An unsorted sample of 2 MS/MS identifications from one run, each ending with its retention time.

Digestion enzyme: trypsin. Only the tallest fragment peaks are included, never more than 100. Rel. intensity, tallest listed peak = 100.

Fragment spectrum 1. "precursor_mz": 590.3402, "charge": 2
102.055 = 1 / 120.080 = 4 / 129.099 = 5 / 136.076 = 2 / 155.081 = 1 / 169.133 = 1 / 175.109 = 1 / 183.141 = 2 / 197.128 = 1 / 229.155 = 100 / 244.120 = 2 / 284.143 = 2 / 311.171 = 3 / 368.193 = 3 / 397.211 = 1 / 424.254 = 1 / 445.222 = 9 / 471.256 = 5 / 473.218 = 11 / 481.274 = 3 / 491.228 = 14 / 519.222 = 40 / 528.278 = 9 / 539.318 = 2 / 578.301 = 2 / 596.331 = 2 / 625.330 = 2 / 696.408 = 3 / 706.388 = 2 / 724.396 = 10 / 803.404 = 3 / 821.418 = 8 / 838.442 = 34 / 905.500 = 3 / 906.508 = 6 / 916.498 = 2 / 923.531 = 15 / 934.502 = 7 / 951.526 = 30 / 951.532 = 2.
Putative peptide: KDGGLGPVNIPL (confident)
Assigned peaks:
mz,ion
229.155,y2
471.256,b5
528.278,b6
625.330,b7
724.396,b8
838.442,b9
951.526,b10
706.388,b8-H2O
821.418,b9-NH3
934.502,b10-NH3
696.408,a8
923.531,a10
155.081,internal GP
169.133,internal PV-CO
197.128,internal PV
311.171,internal PVN
368.193,internal GPVN
424.254,internal PVNI
Elution time: 50.6 minutes

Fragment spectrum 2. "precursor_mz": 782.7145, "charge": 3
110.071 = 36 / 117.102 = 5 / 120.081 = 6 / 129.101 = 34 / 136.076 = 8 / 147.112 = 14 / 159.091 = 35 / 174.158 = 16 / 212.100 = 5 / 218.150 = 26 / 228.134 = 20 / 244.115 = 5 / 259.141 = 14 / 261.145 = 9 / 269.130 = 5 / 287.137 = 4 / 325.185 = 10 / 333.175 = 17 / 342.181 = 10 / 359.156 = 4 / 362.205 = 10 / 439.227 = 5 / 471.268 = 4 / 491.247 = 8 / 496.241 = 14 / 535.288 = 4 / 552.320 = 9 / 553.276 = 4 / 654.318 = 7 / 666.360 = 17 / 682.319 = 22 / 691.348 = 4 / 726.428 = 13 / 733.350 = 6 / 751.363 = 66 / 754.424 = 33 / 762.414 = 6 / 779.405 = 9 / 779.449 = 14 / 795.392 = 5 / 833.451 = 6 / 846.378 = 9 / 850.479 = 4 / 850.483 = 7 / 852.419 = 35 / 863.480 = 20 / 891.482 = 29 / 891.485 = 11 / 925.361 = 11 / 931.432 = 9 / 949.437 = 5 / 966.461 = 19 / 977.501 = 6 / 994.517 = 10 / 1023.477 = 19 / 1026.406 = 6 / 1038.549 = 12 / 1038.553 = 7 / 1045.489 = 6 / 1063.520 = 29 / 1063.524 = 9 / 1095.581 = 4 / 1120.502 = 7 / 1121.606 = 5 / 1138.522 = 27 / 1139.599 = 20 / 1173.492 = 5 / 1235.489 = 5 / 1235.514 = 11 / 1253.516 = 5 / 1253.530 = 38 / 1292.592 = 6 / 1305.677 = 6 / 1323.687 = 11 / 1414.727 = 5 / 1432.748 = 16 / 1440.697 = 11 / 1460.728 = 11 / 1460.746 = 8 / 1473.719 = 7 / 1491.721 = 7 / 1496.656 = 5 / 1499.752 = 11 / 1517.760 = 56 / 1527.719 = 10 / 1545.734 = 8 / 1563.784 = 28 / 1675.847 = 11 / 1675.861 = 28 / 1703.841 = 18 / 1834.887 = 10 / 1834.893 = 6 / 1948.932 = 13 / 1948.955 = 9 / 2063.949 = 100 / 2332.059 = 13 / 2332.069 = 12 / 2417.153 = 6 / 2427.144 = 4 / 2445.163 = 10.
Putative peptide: VQNPLNLASGVDN[Deamidated]GNTPYETNK (confident)
Assigned peaks:
mz,ion
147.112,y1
362.205,y3
491.247,y4
654.318,y5
751.363,y6
852.419,y7
966.461,y8
1023.477,y9
1138.522,y10
1253.530,y11
1496.656,y14
228.134,b2
342.181,b3
439.227,b4
552.320,b5
666.360,b6
779.449,b7
850.479,b8
994.517,b10
129.101,y1-H2O
733.350,y6-H2O
949.437,y8-NH3
1120.502,y10-H2O
1235.514,y11-H2O
535.288,b5-NH3
762.414,b7-NH3
833.451,b8-NH3
977.501,b10-NH3
359.156,internal SGVD
136.076,imm(Y)
Elution time: 39.7 minutes